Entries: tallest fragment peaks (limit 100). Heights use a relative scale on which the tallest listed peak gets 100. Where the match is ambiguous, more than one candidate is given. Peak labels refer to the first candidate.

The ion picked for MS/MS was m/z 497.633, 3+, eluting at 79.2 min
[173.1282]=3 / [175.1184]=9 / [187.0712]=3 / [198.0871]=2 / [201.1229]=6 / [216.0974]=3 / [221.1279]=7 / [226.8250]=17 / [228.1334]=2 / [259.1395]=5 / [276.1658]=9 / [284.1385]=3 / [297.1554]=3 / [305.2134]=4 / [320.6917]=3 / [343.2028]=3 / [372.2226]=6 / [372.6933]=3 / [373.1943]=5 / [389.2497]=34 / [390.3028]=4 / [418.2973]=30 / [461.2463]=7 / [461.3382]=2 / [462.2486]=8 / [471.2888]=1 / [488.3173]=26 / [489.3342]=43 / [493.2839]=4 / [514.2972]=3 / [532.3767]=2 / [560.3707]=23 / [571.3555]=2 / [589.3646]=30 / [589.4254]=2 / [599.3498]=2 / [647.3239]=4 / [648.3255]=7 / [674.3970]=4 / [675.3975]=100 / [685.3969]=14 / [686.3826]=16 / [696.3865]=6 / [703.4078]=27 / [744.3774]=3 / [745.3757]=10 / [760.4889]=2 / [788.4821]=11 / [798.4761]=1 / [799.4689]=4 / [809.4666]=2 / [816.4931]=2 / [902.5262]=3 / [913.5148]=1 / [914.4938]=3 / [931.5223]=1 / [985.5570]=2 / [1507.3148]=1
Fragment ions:
y1	175.1184
y2	276.1658
y3	389.2497
y4	488.3173
y5	589.3646
y6	703.4078
y7	816.4931
y8	931.5223
b1	418.2973
b2	489.3342
b3	560.3707
b4	675.3975
b5	788.4821
b6	902.5262
y2-NH3	259.1395
y3-NH3	372.2226
y4-NH3	471.2888
y5-H2O	571.3555
y6-H2O	685.3969
y6-NH3	686.3826
y6-H2O++	343.2028
y7-H2O	798.4761
y7-NH3	799.4689
y8-H2O	913.5148
y8-NH3	914.4938
b7-H2O	985.5570
a1	390.3028
a2	461.3382
a3	532.3767
a5	760.4889
int TV-CO	173.1282
int AD	187.0712
int NT-H2O	198.0871
int TV	201.1229
int NT	216.0974
int LN	228.1334
whole tag	305.2134
Call: (+304.21)-LAADLNTVLTR - confident
Mods: a TMTpro tag on the N-terminus; Molecular formula: C59[13C]7H116N16[15N]2O20; Monoisotopic mass: 1489.8789 Da; Intensity explained: 81%; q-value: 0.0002

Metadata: Proteins were cut into peptides with trypsin. Data were collected on Orbitrap Fusion Lumos.